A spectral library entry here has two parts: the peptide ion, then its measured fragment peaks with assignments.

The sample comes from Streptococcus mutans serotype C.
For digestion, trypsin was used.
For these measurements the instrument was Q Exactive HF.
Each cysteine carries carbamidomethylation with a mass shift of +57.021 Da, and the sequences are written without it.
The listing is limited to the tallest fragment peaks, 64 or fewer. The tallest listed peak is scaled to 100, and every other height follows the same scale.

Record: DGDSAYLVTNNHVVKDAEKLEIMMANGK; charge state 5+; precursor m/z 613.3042
1. 1122.062: 18
2. 1041.592: 37
3. 1006.501: 100 y9
4. 893.413: 100 y8
5. 827.906: 19
6. 819.095: 13
7. 789.406: 44 y14^2+
8. 781.071: 37 y21^3+
9. 775.740: 13
10. 764.380: 81 y7
11. 748.044: 53 y20^3+
12. 740.371: 16
13. 725.390: 21
14. 724.894: 13
15. 675.861: 14
16. 668.360: 12
17. 666.349: 38
18. 665.336: 41
19. 659.343: 19
20. 658.348: 15
21. 651.296: 90 y6
22. 618.815: 15
23. 609.213: 46 b6
24. 591.205: 20 b6-18
25. 572.302: 12
26. 566.269: 41
27. 538.271: 14
28. 520.258: 82 y5
29. 467.199: 13 internal TNNH
30. 447.229: 17
31. 446.151: 21 b5
32. 428.141: 51 b5-18
33. 389.215: 43 y4
34. 382.133: 13
35. 375.112: 17 b4
36. 372.186: 20 y4-17
37. 357.103: 21 b4-18
38. 329.107: 12
39. 322.138: 40 internal SAY
40. 318.177: 52 y3
41. 313.113: 18
42. 301.152: 17 y3-17
43. 288.081: 60 b3
44. 277.155: 58 internal YL
45. 270.072: 12 b3-18
46. 256.092: 43
47. 252.108: 11 internal NH
48. 249.160: 93 internal YL-28
49. 242.078: 20
50. 240.133: 15
51. 235.107: 23 internal AY
52. 216.098: 41 internal TN
53. 215.139: 15
Estimated probability: 0.99

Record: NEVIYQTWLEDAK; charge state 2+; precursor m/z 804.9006
1. 1365.691: 7 y11
2. 1267.607: 8
3. 1266.628: 33 y10
4. 1184.650: 28
5. 1153.554: 69 y9
6. 991.520: 7
7. 990.483: 24 y8
8. 989.485: 6
9. 973.466: 11 y8-17
10. 972.473: 7 y8-18
11. 920.491: 6
12. 919.505: 7
13. 890.439: 10
14. 862.427: 27 y7
15. 761.386: 25 y6
16. 575.303: 22 y5
17. 462.220: 7 y4
18. 456.245: 8 b4
19. 401.219: 6 internal TWL
20. 343.160: 100 b3
21. 333.177: 7 y3
22. 303.695: 19
23. 303.652: 15
24. 292.131: 6 internal YQ
25. 244.093: 92 b2
26. 235.145: 7
27. 226.120: 6
28. 226.082: 19 b2-18
29. 218.150: 8 y2
30. 216.097: 38 a2
31. 215.994: 18
32. 215.968: 36
33. 199.072: 7
34. 185.165: 8
35. 159.092: 7 imm(W)
36. 136.076: 47 imm(Y)
37. 129.102: 23 y1-18
38. 129.066: 6
39. 120.082: 9
Estimated probability: 0.99

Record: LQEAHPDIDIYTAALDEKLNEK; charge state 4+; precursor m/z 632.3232
1. 1394.699: 25 y12
2. 1248.570: 9
3. 1231.640: 30 y11
4. 1137.509: 8
5. 1132.564: 31 b10
6. 1131.591: 30
7. 1130.609: 70 y10
8. 1114.653: 8
9. 1059.561: 75 y9
10. 1019.479: 87 b9
11. 1002.452: 47 b9-17
12. 990.509: 8
13. 988.530: 81 y8
14. 985.640: 10
15. 974.484: 24 y17^2+
16. 906.391: 21
17. 891.417: 41
18. 889.365: 44
19. 877.438: 8
20. 875.446: 100 y7
21. 858.419: 9 y7-17
22. 857.431: 9 y7-18
23. 842.444: 20
24. 799.543: 8
25. 791.360: 9 b7
26. 779.328: 9
27. 778.338: 40
28. 760.426: 37 y6
29. 726.346: 11
30. 697.857: 20 y12^2+
31. 684.342: 11
32. 616.326: 27 y11^2+
33. 590.243: 33
34. 579.283: 26 b5
35. 569.261: 10
36. 566.226: 8
37. 565.802: 18 y10^2+
38. 530.286: 9 y9^2+
39. 510.241: 19 b9^2+
40. 503.281: 43 y4
41. 494.768: 11 y8^2+
42. 486.257: 20 y4-17
43. 449.181: 19
44. 441.195: 45 internal PDID
45. 421.183: 20 internal AHPD
46. 390.196: 34 y3
47. 373.173: 8 y3-17
48. 360.191: 8
49. 338.145: 26 internal EAH
50. 326.171: 10 internal PDI
51. 265.117: 20 internal YT
52. 258.145: 10 y2-18
53. 249.160: 8
54. 247.106: 38 internal YT-18
55. 244.129: 18 internal TAA
56. 242.150: 42 b2
57. 240.134: 19
58. 237.124: 11 internal YT-28
59. 229.118: 10 internal DI
60. 225.123: 27 b2-17
61. 213.086: 22 internal PD
62. 209.103: 17 internal AH
63. 208.096: 10
64. 201.123: 36 internal DI-28
Estimated probability: 0.95